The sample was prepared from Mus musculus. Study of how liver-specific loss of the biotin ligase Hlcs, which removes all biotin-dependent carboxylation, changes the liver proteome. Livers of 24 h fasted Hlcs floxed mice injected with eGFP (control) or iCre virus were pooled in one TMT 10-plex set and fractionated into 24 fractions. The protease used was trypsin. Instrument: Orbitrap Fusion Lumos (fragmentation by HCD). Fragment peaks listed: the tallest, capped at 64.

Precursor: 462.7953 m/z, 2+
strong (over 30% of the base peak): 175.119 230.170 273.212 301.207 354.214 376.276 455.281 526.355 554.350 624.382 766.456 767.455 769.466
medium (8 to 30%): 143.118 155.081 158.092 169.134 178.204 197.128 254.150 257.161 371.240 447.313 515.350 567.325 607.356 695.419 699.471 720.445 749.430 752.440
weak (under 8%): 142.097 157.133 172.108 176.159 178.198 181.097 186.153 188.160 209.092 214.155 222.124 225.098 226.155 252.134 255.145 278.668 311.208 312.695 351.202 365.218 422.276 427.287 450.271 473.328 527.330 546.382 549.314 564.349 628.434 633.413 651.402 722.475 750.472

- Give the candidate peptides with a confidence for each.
  - (tmt)-APGVPVR	high

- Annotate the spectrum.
  m/z 155.081: internal PG
m/z 158.092: y1-NH3+
m/z 169.134: internal VP-CO
m/z 175.119: y1+
m/z 197.128: internal VP
m/z 230.170: tag ion
m/z 254.150: internal PGV
m/z 257.161: y2-NH3+
m/z 273.212: a1+
m/z 301.207: b1+
m/z 312.695: y6++
m/z 351.202: internal PGVP
m/z 354.214: y3-NH3+
m/z 371.240: y3+
m/z 427.287: a3+
m/z 450.271: internal PGVPV
m/z 455.281: b3+
m/z 526.355: a4+
m/z 527.330: y5+
m/z 554.350: b4+
m/z 607.356: y6-NH3+
m/z 624.382: y6+
m/z 651.402: b5+
m/z 722.475: a6+
m/z 750.472: b6+

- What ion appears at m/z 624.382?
  m/z 624.382 is assigned as y6+, that is, the last 6 residues (PGVPVR), charge 1+.

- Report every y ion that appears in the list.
  y1, y3, y5 and y6.

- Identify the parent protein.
  Immunoglobulin lambda variable 2 (P01728), residues 76 to 82 (other genes whose proteins hold it: 2).

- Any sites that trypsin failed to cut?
  No missed cleavages.